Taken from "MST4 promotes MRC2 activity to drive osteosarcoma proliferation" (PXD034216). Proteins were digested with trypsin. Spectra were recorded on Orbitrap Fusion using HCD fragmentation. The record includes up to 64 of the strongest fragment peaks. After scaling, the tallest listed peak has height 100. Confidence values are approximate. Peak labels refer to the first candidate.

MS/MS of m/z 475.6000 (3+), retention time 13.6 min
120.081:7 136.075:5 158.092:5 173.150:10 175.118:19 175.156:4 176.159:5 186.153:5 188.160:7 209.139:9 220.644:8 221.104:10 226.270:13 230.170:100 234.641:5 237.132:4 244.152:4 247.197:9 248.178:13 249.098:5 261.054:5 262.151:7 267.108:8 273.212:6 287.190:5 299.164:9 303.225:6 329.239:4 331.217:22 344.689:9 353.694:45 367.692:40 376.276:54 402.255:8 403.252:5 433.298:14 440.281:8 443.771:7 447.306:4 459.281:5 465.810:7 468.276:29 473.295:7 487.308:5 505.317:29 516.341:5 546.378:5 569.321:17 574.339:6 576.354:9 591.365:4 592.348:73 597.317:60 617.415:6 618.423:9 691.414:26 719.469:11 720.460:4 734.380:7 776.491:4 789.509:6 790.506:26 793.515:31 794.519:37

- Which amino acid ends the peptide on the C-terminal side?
  That is lysine (K).

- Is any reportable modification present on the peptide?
  Yes, record a TMT 6/10/11-plex tag on the N-terminus and a TMT 6/10/11-plex tag on K8.

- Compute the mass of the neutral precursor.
  1423.778 Da = 3 × (m/z − 1.00728).

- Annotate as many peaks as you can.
  376.276 = y1; 505.317 = y2; 592.348 = y3; 691.414 = y4; 331.217 = b1; 468.276 = b2; 234.641 = b2^2+; 597.317 = b3; 299.164 = b3^2+; 734.380 = b4; 367.692 = b4^2+; 487.308 = y2-H2O; 574.339 = y3-H2O; 303.225 = a1; 440.281 = a2; 569.321 = a3; 209.139 = HV-CO internal; 237.132 = HV internal; 249.098 = HE-H2O internal; 267.108 = HE internal; 230.170 = tag ion

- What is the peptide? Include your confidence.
  (tmt)-THEHVSEK(tmt) (0.99)

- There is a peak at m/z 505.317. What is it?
  The peak at m/z 505.317 is the ion y2, which here means the last 2 residues (EK), charge 1+.

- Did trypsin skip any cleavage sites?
  The peptide contains none.

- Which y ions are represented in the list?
  y1, y2, y3 and y4.

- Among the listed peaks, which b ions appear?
  b1, b2, b3 and b4.